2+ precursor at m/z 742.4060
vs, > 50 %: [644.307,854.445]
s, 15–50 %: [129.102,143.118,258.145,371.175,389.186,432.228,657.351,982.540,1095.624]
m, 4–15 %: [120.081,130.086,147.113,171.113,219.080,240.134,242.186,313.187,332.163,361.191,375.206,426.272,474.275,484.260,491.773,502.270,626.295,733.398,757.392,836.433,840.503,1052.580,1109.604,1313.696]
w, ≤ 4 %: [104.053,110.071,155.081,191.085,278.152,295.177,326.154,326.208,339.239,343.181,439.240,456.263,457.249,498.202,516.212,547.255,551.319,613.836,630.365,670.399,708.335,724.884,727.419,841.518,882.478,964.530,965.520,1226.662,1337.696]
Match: GISMLKPIPDGPMK
Conf.: very strong
Not ruled out: -
PTMs: none; Theoretical neutral mass: 1482.7938 Da; Error: +2.4 ppm; Cleavages seen: 12 of 13; Protein match: Uncharacterized protein (Amuc_1985, B2UNT0); Position in protein: 591-604; Taxon: Akkermansia muciniphila; Observed mass: 1482.797 Da
Annotation:
104.05 imm M
129.10 y1-18
130.09 y1-17
143.12 a2
147.11 y1
155.08 internal-GP
171.11 b2
191.09 internal-SM-28
219.08 internal-SM
240.13 b3-18
242.19 internal-LK
258.15 b3
278.15 y2
332.16 internal-ISM
339.24 internal-LKP
361.19 a4
371.18 b4-18
375.21 y3
389.19 b4
432.23 y4
474.28 a5
484.26 b5-18
491.77 y9(2+)
498.20 internal-PDGPM
502.27 b5
547.26 y5
613.84 y11(2+)
626.30 y6-18
630.37 b6
644.31 y6
657.35 y12(2+)
727.42 b7
733.40 precursor-18(2+)
757.39 y7
836.43 y8-18
840.50 b8
854.45 y8
964.53 y9-18
965.52 y9-17
982.54 y9
1052.58 b10
1095.62 y10
1109.60 b11
1226.66 y11
1313.70 y12
1337.70 b13

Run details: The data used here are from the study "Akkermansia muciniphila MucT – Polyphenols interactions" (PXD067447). organism=Akkermansia muciniphila ATCC BAA-835. Enzymatic digestion was performed using trypsin. Fragment spectra were generated by HCD and measured on Orbitrap Exploris 480.